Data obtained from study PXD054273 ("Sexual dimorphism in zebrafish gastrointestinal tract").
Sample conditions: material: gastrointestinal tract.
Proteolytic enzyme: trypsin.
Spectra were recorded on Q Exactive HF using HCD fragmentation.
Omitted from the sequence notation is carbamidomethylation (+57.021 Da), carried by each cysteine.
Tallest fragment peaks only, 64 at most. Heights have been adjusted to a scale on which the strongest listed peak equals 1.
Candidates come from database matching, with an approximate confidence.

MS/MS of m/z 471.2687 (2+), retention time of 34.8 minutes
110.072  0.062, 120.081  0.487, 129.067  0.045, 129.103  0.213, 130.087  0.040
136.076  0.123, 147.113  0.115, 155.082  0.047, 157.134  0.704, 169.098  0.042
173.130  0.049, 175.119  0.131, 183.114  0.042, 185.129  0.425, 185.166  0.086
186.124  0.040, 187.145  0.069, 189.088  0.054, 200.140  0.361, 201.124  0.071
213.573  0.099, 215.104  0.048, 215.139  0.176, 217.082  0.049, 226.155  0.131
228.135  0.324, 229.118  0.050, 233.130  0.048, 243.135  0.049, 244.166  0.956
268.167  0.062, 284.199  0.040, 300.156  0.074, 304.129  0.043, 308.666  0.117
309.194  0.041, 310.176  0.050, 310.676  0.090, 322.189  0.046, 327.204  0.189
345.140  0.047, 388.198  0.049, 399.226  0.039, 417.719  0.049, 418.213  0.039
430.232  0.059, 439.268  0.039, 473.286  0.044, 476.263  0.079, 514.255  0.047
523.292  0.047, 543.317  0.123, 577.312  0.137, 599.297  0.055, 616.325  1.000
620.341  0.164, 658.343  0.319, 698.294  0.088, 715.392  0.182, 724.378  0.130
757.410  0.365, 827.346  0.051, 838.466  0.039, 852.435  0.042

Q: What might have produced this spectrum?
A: ALVDLADPK (prob. 99%)

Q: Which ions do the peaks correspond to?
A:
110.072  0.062 [?], 120.081  0.487 [?], 129.067  0.045 [?], 129.103  0.213 [y1-18], 130.087  0.040 [y1-17]
136.076  0.123 [?], 147.113  0.115 [y1], 155.082  0.047 [?], 157.134  0.704 [a2], 169.098  0.042 [?]
173.130  0.049 [?], 175.119  0.131 [?], 183.114  0.042 [?], 185.129  0.425 [b2], 185.166  0.086 [?]
186.124  0.040 [?], 187.145  0.069 [?], 189.088  0.054 [?], 200.140  0.361 [?], 201.124  0.071 [?]
213.573  0.099 [?], 215.104  0.048 [?], 215.139  0.176 [?], 217.082  0.049 [?], 226.155  0.131 [y2-18]
228.135  0.324 [?], 229.118  0.050 [?], 233.130  0.048 [?], 243.135  0.049 [?], 244.166  0.956 [y2]
268.167  0.062 [?], 284.199  0.040 [b3], 300.156  0.074 [int. DLA], 304.129  0.043 [?], 308.666  0.117 [?]
309.194  0.041 [?], 310.176  0.050 [?], 310.676  0.090 [?], 322.189  0.046 [?], 327.204  0.189 [?]
345.140  0.047 [?], 388.198  0.049 [?], 399.226  0.039 [b4], 417.719  0.049 [?], 418.213  0.039 [?]
430.232  0.059 [y4], 439.268  0.039 [?], 473.286  0.044 [?], 476.263  0.079 [?], 514.255  0.047 [?]
523.292  0.047 [?], 543.317  0.123 [y5], 577.312  0.137 [?], 599.297  0.055 [?], 616.325  1.000 [?]
620.341  0.164 [?], 658.343  0.319 [y6], 698.294  0.088 [?], 715.392  0.182 [?], 724.378  0.130 [?]
757.410  0.365 [y7], 827.346  0.051 [?], 838.466  0.039 [?], 852.435  0.042 [?]